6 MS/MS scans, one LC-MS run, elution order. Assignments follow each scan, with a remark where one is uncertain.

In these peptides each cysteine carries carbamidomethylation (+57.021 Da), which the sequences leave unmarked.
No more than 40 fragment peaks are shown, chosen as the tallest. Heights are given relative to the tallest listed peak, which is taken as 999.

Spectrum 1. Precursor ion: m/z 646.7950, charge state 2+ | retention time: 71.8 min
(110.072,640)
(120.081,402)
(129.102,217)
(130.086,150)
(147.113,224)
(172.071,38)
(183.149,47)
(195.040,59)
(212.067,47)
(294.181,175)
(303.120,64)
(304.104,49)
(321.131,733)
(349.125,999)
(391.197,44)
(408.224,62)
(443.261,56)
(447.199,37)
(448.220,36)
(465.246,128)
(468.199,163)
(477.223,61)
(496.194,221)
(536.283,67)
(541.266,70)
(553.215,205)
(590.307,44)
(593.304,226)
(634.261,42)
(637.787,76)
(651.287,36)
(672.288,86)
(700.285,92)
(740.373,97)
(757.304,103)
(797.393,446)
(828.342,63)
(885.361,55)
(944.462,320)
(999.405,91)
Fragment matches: b3 349.125, a3 321.131, immonium H 110.072, y8 797.393, immonium F 120.081, y9 944.462, y6 593.304, y1 147.113, b4 496.194, y1-H2O 129.102, b5 553.215, y2 294.181, a4 468.199, y1-NH3 130.086, y4 465.246, b7 757.304, y7 740.373, b6 700.285, b10 999.405, a6 672.288, parent-H2O++ 637.787, y10++ 541.266, y5 536.283, b8 828.342, y3 408.224, b2-NH3 195.040, b9 885.361, b2 212.067, y3-NH3 391.197, internal GN 172.071, y4-NH3 448.220
Top hit: N[-17.0265]NHFGFGAGNFK, outside chance; NN[-17.0265]HFGFGAGNFK, outside chance

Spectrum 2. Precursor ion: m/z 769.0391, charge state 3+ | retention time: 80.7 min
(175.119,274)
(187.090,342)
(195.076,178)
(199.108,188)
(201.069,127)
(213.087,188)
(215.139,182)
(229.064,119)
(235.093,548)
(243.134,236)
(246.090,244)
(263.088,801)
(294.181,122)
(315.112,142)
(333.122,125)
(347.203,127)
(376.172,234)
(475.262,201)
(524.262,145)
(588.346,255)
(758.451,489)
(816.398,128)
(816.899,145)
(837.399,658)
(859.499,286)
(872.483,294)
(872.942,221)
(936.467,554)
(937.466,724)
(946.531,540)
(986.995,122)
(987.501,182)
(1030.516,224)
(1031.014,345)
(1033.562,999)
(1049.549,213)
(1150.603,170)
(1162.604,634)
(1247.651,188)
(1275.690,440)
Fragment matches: y16++ 937.466, y18++ iso1 1031.014, y8 872.483, y1 175.119, b2 246.090, y18++ 1030.516, y15++ 872.942, y9 987.501, y14++ iso1 816.899, b3-H2O 315.112, y14++ 816.398, b3 333.122, y17++ 986.995, b2-NH3 229.064
Top hit: MNSVELTEEERN[+0.9840]GVLEEAVR, probable

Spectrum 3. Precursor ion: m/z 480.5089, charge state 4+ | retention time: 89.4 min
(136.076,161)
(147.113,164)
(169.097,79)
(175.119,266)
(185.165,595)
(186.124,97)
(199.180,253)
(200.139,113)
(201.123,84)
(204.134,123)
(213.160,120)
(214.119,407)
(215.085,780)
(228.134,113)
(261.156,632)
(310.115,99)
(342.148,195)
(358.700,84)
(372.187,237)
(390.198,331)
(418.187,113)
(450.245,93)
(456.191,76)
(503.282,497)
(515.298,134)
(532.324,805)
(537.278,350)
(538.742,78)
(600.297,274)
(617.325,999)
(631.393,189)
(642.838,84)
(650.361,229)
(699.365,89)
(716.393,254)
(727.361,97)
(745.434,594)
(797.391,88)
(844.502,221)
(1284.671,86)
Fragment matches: y4 532.324, a2 185.165, y6 745.434, y1 175.119, y7 844.502, y5 631.393, y4-NH3 515.298, b2 213.160, internal DGH 310.115, internal HVNV 450.245, y14++ 797.391, y11 1284.671, y11++ 642.838
Top hit: VLIDGHN[+0.9840]STHVNVPFLR, probable

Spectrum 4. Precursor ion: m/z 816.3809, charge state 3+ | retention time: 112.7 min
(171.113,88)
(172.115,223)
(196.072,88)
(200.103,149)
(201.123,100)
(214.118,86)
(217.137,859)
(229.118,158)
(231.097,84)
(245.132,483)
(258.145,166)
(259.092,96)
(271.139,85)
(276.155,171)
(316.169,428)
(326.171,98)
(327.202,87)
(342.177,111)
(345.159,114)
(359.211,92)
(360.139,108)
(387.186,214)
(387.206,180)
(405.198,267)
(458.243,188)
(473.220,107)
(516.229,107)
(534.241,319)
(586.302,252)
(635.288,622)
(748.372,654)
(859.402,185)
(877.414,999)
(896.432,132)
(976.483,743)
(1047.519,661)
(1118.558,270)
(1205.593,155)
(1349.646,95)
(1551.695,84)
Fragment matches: y7 877.414, a2 217.137, y8 976.483, y9 1047.519, y6 748.372, y5 635.288, b2 245.132, b3 316.169, y4 534.241, y10 1118.558, y3 405.198, b6 586.302, y3-H2O 387.186, b5 458.243, y7-H2O 859.402, b4 387.206, y2 276.155, y2-H2O 258.145, internal VE 229.118, y11 1205.593, internal AQ 200.103, b8 896.432, internal AAAQ 342.177, internal TEE 360.139, y4-H2O 516.229, internal VE-CO 201.123, internal EE 259.092, y13 1349.646, a4 359.211, internal AV 171.113, internal IAAA 327.202, internal AAA 214.118, internal AAQ 271.139, y15 1551.695, internal TE 231.097
Top hit: MIAAAQYFN[+0.9840]SGSSAAVELTEEEK, probable

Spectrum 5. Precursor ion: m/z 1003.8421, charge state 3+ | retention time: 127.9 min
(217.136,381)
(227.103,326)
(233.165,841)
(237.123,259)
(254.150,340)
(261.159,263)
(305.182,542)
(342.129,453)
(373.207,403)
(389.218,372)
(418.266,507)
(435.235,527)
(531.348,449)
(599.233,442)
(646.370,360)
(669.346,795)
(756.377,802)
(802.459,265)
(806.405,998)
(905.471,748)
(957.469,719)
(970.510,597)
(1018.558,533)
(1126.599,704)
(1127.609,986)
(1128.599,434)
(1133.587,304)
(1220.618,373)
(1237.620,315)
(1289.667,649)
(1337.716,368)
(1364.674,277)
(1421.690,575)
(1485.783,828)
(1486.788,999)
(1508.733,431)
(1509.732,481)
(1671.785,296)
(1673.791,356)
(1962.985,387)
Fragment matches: y7 806.405, y8 905.471, y14 1421.690, y3 305.182, y9 1018.558, y4 418.266, y15 iso1 1509.732, y5 531.348, y15 1508.733, y11 1220.618, b13 1337.716, y6 646.370, b3-H2O 254.150, y10 1133.587, y16 1671.785, y13 1364.674
Top hit: IGTYTGPLQHGIVYSGGSSDIVCDLLGTK with an M+1 precursor, probable

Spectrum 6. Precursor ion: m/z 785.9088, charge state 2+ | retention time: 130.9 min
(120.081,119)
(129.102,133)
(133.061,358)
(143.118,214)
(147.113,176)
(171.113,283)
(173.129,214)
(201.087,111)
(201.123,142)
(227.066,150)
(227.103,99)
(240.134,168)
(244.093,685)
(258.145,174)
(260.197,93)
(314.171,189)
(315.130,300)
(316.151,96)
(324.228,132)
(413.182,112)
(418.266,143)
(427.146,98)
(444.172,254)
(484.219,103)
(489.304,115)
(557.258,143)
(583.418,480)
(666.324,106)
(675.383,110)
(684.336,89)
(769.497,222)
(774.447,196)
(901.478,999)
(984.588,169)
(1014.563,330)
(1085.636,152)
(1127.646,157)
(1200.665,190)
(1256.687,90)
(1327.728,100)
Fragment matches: y8 901.478, b2 244.093, y9 1014.563, b3 315.130, b4 444.172, internal AEL 314.171, y1 147.113, y10 1127.646, b2-NH3 227.066, b5 557.258, y4 418.266, y2-NH3 201.123, y1-H2O 129.102, internal LLP 324.228, y5 489.304, internal PEW 413.182, internal AE 201.087, y6 675.383, internal PEWA 484.219, y12 1327.728, internal PE 227.103, b4-NH3 427.146, y11 1256.687, internal PEWASL 684.336
Top hit: DQAELLPEWASLAK, secure

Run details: Source organism: Dicentrarchus labrax. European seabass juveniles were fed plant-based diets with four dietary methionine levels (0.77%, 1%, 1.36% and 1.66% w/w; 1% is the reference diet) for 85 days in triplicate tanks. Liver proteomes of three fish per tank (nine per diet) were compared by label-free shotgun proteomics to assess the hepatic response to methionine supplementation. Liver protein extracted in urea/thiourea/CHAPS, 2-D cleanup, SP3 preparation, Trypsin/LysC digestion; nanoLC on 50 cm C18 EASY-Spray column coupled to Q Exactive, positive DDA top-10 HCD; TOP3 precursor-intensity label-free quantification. Sample conditions: material: liver; time: 85 days of feeding. Digestion was done with trypsin. Acquisition instrument: Q Exactive.